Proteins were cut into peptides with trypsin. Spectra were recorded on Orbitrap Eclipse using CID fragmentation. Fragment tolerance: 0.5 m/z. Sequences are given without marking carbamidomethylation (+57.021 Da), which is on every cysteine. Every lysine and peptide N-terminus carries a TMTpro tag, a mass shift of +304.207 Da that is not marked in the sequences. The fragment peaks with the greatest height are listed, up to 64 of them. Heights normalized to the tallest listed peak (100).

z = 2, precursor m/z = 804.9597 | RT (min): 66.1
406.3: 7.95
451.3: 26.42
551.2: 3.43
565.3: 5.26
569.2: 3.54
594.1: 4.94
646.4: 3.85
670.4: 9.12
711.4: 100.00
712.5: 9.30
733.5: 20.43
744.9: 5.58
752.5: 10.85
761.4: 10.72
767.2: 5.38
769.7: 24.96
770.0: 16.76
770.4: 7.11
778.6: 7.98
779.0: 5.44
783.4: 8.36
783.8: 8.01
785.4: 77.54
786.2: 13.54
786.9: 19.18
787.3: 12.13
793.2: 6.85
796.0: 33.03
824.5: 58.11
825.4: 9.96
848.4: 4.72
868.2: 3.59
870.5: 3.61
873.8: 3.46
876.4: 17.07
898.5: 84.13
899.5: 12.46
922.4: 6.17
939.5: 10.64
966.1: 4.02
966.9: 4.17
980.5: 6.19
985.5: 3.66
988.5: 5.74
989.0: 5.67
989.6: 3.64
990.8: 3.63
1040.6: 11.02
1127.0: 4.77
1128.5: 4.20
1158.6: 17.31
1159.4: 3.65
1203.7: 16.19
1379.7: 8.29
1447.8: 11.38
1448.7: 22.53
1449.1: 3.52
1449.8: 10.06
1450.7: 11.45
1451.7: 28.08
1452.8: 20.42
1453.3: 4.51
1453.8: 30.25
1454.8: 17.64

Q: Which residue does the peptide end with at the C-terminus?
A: Lysine, symbol K.

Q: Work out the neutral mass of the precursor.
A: 1607.905 Da, where the mass equals 2 times (m/z − 1.00728).

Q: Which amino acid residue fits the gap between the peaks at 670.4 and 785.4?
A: With a residue mass of 115.0, aspartate (D) matches the gap of 115.0.

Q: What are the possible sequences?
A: TYTDIPYK
Reliability: confident

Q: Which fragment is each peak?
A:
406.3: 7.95 b1
451.3: 26.42 y1
551.2: 3.43 b2-H2O
565.3: 5.26 unknown
569.2: 3.54 b2
594.1: 4.94 unknown
646.4: 3.85 unknown
670.4: 9.12 b3
711.4: 100.00 y3
712.5: 9.30 y3 isotope
733.5: 20.43 unknown
744.9: 5.58 unknown
752.5: 10.85 unknown
761.4: 10.72 unknown
767.2: 5.38 unknown
769.7: 24.96 unknown
770.0: 16.76 unknown
770.4: 7.11 unknown
778.6: 7.98 unknown
779.0: 5.44 unknown
783.4: 8.36 unknown
783.8: 8.01 unknown
785.4: 77.54 b4
786.2: 13.54 b4 isotope
786.9: 19.18 unknown
787.3: 12.13 unknown
793.2: 6.85 unknown
796.0: 33.03 precursor-H2O++
824.5: 58.11 y4
825.4: 9.96 y4 isotope
848.4: 4.72 unknown
868.2: 3.59 unknown
870.5: 3.61 a5
873.8: 3.46 unknown
876.4: 17.07 unknown
898.5: 84.13 b5
899.5: 12.46 b5 isotope
922.4: 6.17 unknown
939.5: 10.64 y5
966.1: 4.02 unknown
966.9: 4.17 unknown
980.5: 6.19 unknown
985.5: 3.66 unknown
988.5: 5.74 unknown
989.0: 5.67 unknown
989.6: 3.64 unknown
990.8: 3.63 unknown
1040.6: 11.02 y6
1127.0: 4.77 unknown
1128.5: 4.20 unknown
1158.6: 17.31 b7
1159.4: 3.65 b7 isotope
1203.7: 16.19 y7
1379.7: 8.29 unknown
1447.8: 11.38 unknown
1448.7: 22.53 unknown
1449.1: 3.52 unknown
1449.8: 10.06 unknown
1450.7: 11.45 unknown
1451.7: 28.08 unknown
1452.8: 20.42 unknown
1453.3: 4.51 unknown
1453.8: 30.25 unknown
1454.8: 17.64 unknown

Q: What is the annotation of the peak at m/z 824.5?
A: m/z 824.5 represents y4, namely the last 4 residues (IPYK), charge 1+.

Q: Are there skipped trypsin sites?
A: None.